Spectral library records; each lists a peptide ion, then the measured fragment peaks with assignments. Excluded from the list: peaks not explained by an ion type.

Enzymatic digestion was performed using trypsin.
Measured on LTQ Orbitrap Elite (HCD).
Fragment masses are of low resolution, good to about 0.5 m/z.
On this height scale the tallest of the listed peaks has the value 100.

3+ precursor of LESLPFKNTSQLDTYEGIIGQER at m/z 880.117
- 243.1/50 b2
- 312.2/24 b3-H2O
- 330.2/40 b3
- 415.3/13 y3-NH3 or a4
- 425.3/30 b4-H2O
- 432.2/13 y3
- 489.2/100 y4
- 490.2/23 y4 iso1
- 602.4/68 y5
- 603.3/15 y5 iso1
- 623.6/21 b11²⁺
- 715.5/43 y6
- 716.4/11 y6 iso1
- 737.4/11 b13²⁺
- 772.5/96 y7
- 773.5/44 y7 iso1
- 884.5/12 y8-NH3
- 901.6/61 y8
- 902.5/41 y8 iso1
- 976.5/17 y17²⁺
- 1064.6/40 y9
- 1065.6/25 y9 iso1
- 1099.0/62 y19²⁺
- 1165.7/33 y10
- 1166.6/11 y10 iso1
- 1198.8/22 y21²⁺
- 1245.8/21 b11
- 1246.8/11 b11 iso1
- 1280.8/34 y11
- 1281.7/27 y11 iso1
- 1473.7/14 b13
Probability: 99%

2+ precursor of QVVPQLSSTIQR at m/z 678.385
- 200.1/27 a2
- 210.1/14 b2-H2O
- 228.1/28 b2
- 285.2/5 y2-H2O
- 309.1/17 b3-H2O
- 327.2/12 b3
- 346.2/11 y6²⁺
- 515.4/36 y9²⁺
- 534.3/3 b5-H2O
- 564.9/11 y10²⁺
- 604.4/5 y5
- 669.5/19 precursor-H2O²⁺
- 691.5/14 y6
- 804.5/21 y7
- 805.5/4 y7 iso1
- 923.5/3 b9-NH3
- 932.5/5 y8
- 1029.7/100 y9
- 1030.6/52 y9 iso1
- 1128.7/14 y10
- 1129.8/7 y10 iso1
Probability: 99%

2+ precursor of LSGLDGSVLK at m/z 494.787
- 129.1/22 y1-H2O
- 147.1/15 y1
- 173.1/56 a2
- 183.1/9 b2-H2O
- 201.1/40 b2
- 240.2/16 b3-H2O
- 242.2/5 y2-H2O
- 258.2/13 b3
- 260.2/13 y2
- 343.3/12 a4
- 359.2/10 y3
- 438.5/8 y9²⁺
- 446.3/5 y4
- 485.8/16 precursor-H2O²⁺
- 503.3/32 y5
- 504.4/6 y5 iso1
- 618.4/41 y6
- 619.3/11 y6 iso1
- 711.5/5 b8-H2O
- 713.5/4 y7-H2O
- 731.5/15 y7
- 732.4/4 y7 iso1
- 788.5/100 y8
- 789.5/41 y8 iso1
- 857.5/9 y9-H2O
- 875.6/82 y9
- 876.5/40 y9 iso1
Probability: 99%

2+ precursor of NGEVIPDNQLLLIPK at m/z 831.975
- 147.1/5 y1
- 172.1/46 b2
- 226.2/8 y2-H2O
- 244.2/41 y2
- 284.1/10 b3-NH3
- 301.1/100 b3
- 357.3/7 y3
- 372.2/7 a4
- 382.2/10 b4-H2O
- 383.2/17 b4-NH3
- 400.2/68 b4
- 401.1/16 b4 iso1
- 470.2/9 y4 or y8²⁺
- 485.3/5 a5
- 496.3/8 b5-NH3
- 513.3/11 b5
- 576.0/18 y10²⁺
- 583.5/5 y5
- 1150.7/77 y10
- 1151.7/50 y10 iso1
- 1263.9/13 y11
- 1264.8/12 y11 iso1
- 1362.9/6 y12
- 1364.0/5 y12 iso1
Probability: 99%

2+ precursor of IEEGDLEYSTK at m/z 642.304
- 130.0/8 y1-NH3
- 136.1/5 Y immonium
- 147.1/13 y1
- 215.1/84 a2
- 243.1/70 b2
- 335.2/13 y3
- 372.3/4 b3
- 498.2/25 y4
- 499.4/6 y4 iso1
- 544.2/6 b5
- 627.3/15 y5
- 628.4/5 y5 iso1
- 633.3/9 precursor-H2O²⁺
- 740.4/16 y6
- 741.4/8 y6 iso1
- 855.3/12 y7
- 912.5/34 y8
- 913.4/16 y8 iso1
- 1023.6/12 y9-H2O
- 1041.5/100 y9
- 1042.5/48 y9 iso1
- 1152.6/8 y10-H2O
- 1170.6/33 y10
- 1171.6/15 y10 iso1
Probability: 99%